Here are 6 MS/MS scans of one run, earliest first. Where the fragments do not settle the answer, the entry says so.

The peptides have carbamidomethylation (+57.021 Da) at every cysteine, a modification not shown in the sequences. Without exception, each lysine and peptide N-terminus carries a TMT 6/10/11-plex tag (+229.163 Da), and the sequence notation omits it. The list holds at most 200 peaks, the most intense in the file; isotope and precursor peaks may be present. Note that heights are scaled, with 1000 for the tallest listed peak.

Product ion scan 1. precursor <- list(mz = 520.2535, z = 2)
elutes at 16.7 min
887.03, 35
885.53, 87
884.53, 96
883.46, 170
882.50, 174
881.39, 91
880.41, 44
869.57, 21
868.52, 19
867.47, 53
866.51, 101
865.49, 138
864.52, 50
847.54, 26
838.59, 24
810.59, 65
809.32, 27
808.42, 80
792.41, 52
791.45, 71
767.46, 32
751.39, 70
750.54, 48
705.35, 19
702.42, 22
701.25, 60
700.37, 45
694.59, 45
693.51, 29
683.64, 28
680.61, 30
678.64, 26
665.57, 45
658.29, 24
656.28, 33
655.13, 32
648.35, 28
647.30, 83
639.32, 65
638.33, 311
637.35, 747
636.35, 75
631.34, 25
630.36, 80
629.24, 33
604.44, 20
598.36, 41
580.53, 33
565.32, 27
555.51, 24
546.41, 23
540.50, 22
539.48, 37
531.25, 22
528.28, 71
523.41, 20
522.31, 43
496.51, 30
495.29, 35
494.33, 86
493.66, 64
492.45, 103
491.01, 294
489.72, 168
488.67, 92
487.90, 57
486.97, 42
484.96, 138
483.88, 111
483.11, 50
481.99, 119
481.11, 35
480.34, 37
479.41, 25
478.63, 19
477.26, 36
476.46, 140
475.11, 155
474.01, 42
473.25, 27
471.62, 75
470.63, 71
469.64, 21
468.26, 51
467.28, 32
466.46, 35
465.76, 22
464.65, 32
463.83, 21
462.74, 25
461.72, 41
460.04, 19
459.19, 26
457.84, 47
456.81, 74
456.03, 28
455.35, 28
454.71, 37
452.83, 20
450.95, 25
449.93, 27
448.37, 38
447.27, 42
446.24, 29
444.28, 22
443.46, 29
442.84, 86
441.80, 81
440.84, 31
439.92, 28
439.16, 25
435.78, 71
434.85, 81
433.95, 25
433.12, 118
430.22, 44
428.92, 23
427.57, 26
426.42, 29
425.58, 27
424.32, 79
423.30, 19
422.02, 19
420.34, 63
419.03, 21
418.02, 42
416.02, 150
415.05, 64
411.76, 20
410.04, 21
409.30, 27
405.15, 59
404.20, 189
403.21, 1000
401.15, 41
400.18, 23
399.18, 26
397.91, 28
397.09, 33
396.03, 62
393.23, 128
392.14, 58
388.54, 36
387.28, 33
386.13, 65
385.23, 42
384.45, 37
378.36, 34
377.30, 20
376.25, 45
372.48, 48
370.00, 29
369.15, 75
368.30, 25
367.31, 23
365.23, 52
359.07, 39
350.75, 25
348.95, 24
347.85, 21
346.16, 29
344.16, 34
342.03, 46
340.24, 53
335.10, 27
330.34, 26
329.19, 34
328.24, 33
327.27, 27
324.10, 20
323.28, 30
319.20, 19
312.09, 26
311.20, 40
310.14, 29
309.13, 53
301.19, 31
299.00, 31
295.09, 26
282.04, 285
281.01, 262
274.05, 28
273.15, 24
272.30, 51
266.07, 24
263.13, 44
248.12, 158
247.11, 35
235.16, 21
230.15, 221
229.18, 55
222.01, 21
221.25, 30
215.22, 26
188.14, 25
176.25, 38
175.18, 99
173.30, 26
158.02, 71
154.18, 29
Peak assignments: 175.18 -> y1 | 393.23 -> b1 | 403.21 -> y5 | 404.20 -> y5 M+1 | 494.33 -> a2 | 522.31 -> b2 | 523.41 -> b2 M+1 | 637.35 -> b3 | 638.33 -> b3 M+1 | 647.30 -> y7 | 648.35 -> y7 M+1 | 751.39 -> b5 | 808.42 -> b6 | 809.32 -> b6 M+1 | 865.49 -> b7
Hits:
- YEDGGGGR | 0.90

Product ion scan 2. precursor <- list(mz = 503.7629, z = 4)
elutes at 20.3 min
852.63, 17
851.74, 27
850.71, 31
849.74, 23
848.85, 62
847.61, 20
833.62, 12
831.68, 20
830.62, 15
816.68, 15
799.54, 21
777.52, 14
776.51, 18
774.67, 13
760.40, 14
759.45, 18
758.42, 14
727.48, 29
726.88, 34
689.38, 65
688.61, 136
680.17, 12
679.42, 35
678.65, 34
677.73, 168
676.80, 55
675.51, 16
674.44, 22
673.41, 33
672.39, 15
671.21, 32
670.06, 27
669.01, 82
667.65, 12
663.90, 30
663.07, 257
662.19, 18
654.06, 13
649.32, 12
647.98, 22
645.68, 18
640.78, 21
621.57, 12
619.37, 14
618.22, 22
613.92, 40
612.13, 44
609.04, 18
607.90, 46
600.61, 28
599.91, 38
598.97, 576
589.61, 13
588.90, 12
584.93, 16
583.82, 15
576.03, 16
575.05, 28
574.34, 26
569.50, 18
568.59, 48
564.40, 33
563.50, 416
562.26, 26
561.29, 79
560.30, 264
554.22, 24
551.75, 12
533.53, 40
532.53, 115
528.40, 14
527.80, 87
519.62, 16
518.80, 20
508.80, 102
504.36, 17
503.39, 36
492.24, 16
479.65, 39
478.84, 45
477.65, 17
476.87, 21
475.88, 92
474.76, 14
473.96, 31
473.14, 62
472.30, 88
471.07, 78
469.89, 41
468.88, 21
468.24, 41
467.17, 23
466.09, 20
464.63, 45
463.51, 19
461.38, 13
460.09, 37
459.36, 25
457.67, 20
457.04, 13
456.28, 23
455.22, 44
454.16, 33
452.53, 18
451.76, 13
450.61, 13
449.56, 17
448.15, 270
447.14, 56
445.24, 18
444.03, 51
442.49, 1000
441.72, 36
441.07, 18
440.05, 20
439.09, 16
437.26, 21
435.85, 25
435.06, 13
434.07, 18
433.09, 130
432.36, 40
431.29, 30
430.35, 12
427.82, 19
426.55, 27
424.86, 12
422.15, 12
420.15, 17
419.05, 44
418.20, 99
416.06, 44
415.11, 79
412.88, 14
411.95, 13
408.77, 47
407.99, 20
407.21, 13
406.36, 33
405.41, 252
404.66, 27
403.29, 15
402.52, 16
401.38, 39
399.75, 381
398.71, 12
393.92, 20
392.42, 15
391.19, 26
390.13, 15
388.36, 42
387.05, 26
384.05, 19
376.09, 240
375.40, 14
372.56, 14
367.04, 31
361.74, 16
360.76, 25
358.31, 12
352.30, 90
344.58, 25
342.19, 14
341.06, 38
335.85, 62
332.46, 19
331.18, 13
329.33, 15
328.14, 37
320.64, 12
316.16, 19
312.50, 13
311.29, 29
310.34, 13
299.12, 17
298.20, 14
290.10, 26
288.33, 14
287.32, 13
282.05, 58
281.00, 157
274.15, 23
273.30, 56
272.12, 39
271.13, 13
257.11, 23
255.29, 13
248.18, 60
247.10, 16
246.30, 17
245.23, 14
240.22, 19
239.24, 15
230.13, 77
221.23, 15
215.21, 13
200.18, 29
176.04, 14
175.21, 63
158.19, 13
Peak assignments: none
Hits: none found

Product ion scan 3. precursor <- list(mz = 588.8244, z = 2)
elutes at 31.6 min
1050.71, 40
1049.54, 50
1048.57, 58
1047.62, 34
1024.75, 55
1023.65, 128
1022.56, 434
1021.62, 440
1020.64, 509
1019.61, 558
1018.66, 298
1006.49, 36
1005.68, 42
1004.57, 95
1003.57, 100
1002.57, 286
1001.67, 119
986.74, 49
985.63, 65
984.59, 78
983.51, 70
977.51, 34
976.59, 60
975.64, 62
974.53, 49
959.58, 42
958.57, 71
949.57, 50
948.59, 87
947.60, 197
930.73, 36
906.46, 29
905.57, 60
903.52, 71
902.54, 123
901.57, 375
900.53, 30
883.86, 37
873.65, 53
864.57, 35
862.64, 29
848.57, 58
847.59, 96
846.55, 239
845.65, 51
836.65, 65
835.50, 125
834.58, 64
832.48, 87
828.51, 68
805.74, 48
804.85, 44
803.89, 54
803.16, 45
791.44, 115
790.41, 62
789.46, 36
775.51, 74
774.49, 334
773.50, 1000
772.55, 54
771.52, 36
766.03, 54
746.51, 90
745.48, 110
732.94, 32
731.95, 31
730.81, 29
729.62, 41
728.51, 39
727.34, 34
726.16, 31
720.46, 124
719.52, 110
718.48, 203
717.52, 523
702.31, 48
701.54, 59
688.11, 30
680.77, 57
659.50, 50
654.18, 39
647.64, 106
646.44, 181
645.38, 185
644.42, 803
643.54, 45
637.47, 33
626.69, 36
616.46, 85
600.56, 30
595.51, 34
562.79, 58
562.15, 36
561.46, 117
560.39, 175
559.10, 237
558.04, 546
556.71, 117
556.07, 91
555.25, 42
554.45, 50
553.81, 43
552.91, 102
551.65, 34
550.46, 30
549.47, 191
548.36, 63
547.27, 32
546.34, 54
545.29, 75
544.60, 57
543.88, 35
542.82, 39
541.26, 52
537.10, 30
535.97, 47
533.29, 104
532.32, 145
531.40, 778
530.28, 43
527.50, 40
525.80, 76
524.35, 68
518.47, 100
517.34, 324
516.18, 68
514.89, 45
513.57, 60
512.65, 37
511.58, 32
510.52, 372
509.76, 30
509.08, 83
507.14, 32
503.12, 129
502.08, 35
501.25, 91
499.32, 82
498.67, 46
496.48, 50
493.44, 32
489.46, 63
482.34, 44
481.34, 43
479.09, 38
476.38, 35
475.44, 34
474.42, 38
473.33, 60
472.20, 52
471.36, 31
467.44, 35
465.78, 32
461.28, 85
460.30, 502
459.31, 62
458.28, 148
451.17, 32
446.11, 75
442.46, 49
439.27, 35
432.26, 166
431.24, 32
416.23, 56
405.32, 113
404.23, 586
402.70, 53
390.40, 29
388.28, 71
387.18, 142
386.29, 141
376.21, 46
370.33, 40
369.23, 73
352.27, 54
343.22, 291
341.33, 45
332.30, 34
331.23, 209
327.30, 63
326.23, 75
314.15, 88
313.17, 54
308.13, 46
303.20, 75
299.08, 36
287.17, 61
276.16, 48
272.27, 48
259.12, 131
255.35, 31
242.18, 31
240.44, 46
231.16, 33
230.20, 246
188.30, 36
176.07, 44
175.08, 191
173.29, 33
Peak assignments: 175.08 -> y1 | 276.16 -> y2 | 331.23 -> b1 | 386.29 -> y3-H2O | 404.23 -> y3 | 405.32 -> y3 M+1 | 432.26 -> a2 | 460.30 -> b2 | 461.28 -> b2 M+1 | 531.40 -> b3 | 532.32 -> b3 M+1 | 533.29 -> y4 | 616.46 -> a4 | 644.42 -> b4 | 645.38 -> b4 M+1 | 717.52 -> y6 | 718.48 -> y6 M+1 | 745.48 -> a5 | 773.50 -> b5 | 774.49 -> b5 M+1 | 846.55 -> y7 | 847.59 -> y7 M+1 | 901.57 -> b6 | 902.54 -> b6 M+1 | 984.59 -> b7-H2O | 1002.57 -> b7 | 1003.57 -> b7 M+1
Hits:
- TEALEQTR | 0.95

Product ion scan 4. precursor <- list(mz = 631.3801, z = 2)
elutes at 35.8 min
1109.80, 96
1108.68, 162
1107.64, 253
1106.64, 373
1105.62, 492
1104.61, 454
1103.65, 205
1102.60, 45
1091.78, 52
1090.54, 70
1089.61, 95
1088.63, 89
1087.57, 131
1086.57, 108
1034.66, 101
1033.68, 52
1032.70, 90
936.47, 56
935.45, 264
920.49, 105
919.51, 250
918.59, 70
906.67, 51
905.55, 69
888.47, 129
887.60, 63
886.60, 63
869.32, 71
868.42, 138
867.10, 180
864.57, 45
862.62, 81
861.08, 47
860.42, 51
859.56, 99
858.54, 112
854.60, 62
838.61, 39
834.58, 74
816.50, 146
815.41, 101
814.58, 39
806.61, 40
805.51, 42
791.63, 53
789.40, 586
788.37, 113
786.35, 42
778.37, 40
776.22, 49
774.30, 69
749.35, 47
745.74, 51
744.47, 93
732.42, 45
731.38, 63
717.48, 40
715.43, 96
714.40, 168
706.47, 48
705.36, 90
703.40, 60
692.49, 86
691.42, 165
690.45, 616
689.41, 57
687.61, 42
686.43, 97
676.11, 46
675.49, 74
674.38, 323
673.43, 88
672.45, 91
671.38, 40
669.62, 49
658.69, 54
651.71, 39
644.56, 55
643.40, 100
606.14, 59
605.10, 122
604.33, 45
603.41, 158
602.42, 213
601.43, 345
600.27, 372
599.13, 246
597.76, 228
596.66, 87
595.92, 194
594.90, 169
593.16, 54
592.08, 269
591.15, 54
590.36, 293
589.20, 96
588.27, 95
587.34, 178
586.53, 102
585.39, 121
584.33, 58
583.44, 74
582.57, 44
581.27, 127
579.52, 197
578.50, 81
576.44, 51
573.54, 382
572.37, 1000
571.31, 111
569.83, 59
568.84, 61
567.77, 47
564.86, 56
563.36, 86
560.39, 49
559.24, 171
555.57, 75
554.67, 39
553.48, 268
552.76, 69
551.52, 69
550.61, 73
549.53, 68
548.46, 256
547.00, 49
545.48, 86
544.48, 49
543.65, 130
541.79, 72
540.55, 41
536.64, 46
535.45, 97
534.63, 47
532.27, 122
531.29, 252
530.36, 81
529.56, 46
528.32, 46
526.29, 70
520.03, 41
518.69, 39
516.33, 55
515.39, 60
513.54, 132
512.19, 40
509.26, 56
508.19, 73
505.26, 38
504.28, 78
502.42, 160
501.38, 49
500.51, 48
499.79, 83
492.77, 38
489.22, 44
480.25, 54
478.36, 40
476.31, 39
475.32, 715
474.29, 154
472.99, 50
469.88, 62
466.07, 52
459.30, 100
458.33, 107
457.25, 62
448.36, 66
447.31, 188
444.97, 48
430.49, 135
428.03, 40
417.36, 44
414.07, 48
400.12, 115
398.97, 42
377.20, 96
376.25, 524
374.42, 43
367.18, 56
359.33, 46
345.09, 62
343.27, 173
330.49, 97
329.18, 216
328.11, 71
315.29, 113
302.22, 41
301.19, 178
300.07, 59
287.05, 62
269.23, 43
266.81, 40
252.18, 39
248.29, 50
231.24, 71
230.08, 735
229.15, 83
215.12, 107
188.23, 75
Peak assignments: 315.29 -> a1 | 343.27 -> b1 | 376.25 -> y1 | 377.20 -> y1 M+1 | 447.31 -> y2 | 448.36 -> y2 M+1 | 457.25 -> b3 | 530.36 -> y3-H2O | 548.46 -> y3 | 549.53 -> y3 M+1 | 572.37 -> b4 | 573.54 -> b4 M+1 | 643.40 -> b5 | 644.56 -> b5 M+1 | 672.45 -> y5-H2O | 690.45 -> y5 | 691.42 -> y5 M+1 | 714.40 -> b6 | 715.43 -> b6 M+1 | 805.51 -> y6 | 815.41 -> b7 | 862.62 -> y7 | 919.51 -> y8 | 920.49 -> y8 M+1
Hits:
- LGGDAATAK | 0.90

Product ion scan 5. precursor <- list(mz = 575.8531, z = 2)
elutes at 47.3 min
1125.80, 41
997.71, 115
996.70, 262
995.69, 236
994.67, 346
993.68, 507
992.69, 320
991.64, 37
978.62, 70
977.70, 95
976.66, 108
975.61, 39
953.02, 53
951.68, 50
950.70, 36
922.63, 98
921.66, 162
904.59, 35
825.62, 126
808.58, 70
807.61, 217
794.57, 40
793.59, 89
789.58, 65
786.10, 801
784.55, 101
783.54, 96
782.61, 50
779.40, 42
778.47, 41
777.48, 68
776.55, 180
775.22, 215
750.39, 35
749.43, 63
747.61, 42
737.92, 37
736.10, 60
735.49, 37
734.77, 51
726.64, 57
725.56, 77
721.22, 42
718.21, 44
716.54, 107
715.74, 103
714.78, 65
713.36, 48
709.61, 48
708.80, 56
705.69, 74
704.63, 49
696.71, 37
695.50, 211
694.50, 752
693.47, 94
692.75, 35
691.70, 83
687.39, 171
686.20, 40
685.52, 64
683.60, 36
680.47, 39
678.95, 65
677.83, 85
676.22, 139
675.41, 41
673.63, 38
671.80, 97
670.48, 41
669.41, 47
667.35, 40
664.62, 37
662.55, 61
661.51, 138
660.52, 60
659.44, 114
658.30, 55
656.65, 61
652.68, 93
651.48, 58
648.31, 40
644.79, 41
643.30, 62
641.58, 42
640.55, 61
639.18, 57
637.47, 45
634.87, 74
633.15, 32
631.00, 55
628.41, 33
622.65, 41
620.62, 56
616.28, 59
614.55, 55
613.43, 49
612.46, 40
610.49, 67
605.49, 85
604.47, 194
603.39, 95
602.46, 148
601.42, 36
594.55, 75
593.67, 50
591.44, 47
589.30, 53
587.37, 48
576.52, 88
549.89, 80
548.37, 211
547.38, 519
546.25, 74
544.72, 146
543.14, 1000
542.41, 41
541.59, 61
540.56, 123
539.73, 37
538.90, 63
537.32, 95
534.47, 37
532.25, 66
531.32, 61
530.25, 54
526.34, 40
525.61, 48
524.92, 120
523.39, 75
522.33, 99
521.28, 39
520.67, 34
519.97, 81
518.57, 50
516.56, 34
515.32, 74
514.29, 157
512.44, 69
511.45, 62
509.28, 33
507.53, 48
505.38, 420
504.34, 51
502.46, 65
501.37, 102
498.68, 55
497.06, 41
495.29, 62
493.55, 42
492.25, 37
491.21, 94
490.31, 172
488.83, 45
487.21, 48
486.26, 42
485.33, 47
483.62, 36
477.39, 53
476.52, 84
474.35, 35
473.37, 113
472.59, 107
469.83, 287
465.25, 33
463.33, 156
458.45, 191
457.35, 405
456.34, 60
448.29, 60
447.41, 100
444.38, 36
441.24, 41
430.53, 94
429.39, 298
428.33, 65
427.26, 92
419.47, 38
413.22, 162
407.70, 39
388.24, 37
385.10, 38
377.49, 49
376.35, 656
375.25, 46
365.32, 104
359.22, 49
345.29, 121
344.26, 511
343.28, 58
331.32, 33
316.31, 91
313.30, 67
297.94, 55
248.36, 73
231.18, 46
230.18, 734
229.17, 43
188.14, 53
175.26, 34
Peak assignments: none
Hits: no confident match

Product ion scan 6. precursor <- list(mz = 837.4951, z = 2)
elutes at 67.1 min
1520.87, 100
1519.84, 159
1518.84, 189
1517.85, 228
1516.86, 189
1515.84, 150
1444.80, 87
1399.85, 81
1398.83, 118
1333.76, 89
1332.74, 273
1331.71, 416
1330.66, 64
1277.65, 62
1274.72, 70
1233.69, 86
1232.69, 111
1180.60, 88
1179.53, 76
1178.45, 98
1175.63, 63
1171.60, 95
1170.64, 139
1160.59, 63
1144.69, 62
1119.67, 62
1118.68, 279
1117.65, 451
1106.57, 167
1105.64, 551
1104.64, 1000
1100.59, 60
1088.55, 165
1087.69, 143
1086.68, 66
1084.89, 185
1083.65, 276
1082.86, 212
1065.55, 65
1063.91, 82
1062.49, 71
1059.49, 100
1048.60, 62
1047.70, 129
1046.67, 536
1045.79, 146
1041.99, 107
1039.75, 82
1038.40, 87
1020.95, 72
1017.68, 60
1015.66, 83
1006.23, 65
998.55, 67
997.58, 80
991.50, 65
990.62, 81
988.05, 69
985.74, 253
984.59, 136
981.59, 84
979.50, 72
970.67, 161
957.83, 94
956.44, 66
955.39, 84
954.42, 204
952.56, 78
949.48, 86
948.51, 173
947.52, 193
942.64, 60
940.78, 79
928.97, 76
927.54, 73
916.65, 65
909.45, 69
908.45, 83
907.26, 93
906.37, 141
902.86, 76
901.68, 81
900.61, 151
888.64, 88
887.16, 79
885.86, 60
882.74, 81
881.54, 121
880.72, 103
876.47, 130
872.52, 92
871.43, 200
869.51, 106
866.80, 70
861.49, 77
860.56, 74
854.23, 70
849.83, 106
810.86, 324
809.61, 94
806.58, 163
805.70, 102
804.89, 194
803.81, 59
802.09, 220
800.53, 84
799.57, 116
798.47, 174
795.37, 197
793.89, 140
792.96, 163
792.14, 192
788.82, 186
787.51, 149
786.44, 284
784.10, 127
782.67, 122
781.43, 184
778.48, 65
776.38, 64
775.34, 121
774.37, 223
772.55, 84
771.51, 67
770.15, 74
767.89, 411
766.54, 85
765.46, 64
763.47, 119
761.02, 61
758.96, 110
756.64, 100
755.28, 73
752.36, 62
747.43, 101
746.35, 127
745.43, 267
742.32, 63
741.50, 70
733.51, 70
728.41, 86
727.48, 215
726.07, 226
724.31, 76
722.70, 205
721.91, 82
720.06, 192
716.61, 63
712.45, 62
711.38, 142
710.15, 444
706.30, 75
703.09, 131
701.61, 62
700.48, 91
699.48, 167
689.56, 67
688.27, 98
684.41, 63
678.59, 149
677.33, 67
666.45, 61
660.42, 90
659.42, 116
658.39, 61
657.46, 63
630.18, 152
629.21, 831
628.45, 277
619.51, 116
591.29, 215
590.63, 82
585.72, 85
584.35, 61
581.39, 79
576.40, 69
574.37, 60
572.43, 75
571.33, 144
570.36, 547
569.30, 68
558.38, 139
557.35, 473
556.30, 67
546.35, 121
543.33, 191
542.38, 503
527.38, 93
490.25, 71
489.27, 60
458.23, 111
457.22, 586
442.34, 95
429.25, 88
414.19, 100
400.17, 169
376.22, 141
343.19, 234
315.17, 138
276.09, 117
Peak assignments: 276.09 -> y2 | 315.17 -> a1 | 343.19 -> b1 | 400.17 -> b2 | 429.25 -> a3 | 457.22 -> b3 | 458.23 -> b3 M+1 | 542.38 -> a4 | 570.36 -> b4 | 571.33 -> b4 M+1 | 591.29 -> y5 | 666.45 -> y13^2+ | 786.44 -> a6 or y7-NH3 | 860.56 -> y8 | 871.43 -> b7 | 872.52 -> b7 M+1 | 952.56 -> b8-H2O | 970.67 -> b8 | 1065.55 -> b9-H2O | 1083.65 -> b9 | 1104.64 -> y10 | 1105.64 -> y10 M+1 | 1170.64 -> b10 | 1171.60 -> b10 M+1 | 1274.72 -> y12 | 1331.71 -> y13 | 1332.74 -> y13 M+1 | 1398.83 -> b12 | 1399.85 -> b12 M+1
Hits:
- LGGIPFGVISVETR | 0.80
- another sequence or form | 0.20

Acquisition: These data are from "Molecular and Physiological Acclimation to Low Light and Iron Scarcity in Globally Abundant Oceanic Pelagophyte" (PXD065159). Species: Pelagomonas calceolata. Recorded for this sample: strain: CCMP1756; material: cells; medium: Aquil synthetic seawater; mixed conditions: iron replete, deplete and resupply at high and low light, day and night, plus pooled reference; fraction: 9. Enzyme used for proteolysis: trypsin. How were the spectra acquired? On LTQ Orbitrap Velos, using CID. Fragments were measured at unit resolution, so match them within 0.5 m/z.